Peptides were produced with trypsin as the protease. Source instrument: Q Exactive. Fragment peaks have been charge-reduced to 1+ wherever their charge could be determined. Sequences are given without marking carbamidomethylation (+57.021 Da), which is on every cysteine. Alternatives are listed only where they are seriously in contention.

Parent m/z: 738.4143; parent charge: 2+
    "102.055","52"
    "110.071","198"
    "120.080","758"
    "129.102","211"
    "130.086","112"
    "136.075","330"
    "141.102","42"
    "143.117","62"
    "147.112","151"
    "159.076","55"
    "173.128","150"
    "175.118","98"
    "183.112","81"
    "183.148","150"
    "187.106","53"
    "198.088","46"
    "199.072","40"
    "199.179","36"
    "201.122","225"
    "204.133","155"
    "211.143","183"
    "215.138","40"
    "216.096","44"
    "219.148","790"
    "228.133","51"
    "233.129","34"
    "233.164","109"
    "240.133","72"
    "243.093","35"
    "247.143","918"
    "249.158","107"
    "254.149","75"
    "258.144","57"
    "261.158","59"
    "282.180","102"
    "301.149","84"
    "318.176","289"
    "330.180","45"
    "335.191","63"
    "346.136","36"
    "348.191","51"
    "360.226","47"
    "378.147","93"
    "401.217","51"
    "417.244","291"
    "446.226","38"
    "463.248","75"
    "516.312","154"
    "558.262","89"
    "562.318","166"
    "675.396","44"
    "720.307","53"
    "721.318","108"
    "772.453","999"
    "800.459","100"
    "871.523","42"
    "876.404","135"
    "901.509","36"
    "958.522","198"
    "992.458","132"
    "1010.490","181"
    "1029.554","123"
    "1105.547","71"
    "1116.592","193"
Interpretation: VFLSAGTGNIVVNGK
Conf.: confident, 99%
Molecular formula: C66H110N18O20
Mass error: -0.2 ppm
Backbone bonds with an ion: 10 of 14
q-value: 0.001
Observed mass: 1474.814 Da
Annotated peaks:
    "102.055","52" ?
    "110.071","198" ?
    "120.080","758" F immonium
    "129.102","211" y1-18
    "130.086","112" y1-17
    "136.075","330" ?
    "141.102","42" ?
    "143.117","62" ?
    "147.112","151" y1
    "159.076","55" int. SA
    "173.128","150" int. LS-28
    "175.118","98" ?
    "183.112","81" int. LS-18
    "183.148","150" ?
    "187.106","53" y2-17
    "198.088","46" int. SAG-18
    "199.072","40" ?
    "199.179","36" ?
    "201.122","225" int. LS
    "204.133","155" y2
    "211.143","183" ?
    "215.138","40" ?
    "216.096","44" int. SAG
    "219.148","790" a2
    "228.133","51" int. NI
    "233.129","34" ?
    "233.164","109" int. FL-28
    "240.133","72" ?
    "243.093","35" ?
    "247.143","918" b2
    "249.158","107" ?
    "254.149","75" ?
    "258.144","57" ?
    "261.158","59" int. FL
    "282.180","102" ?
    "301.149","84" y3-17
    "318.176","289" y3
    "330.180","45" int. FLS-18
    "335.191","63" ?
    "346.136","36" ?
    "348.191","51" int. FLS
    "360.226","47" b3
    "378.147","93" ?
    "401.217","51" ?
    "417.244","291" y4
    "446.226","38" ?
    "463.248","75" ?
    "516.312","154" y5
    "558.262","89" ?
    "562.318","166" ?
    "675.396","44" ?
    "720.307","53" ?
    "721.318","108" ?
    "772.453","999" ?
    "800.459","100" y8
    "871.523","42" ?
    "876.404","135" ?
    "901.509","36" y9
    "958.522","198" y10
    "992.458","132" ?
    "1010.490","181" ?
    "1029.554","123" ?
    "1105.547","71" ?
    "1116.592","193" y12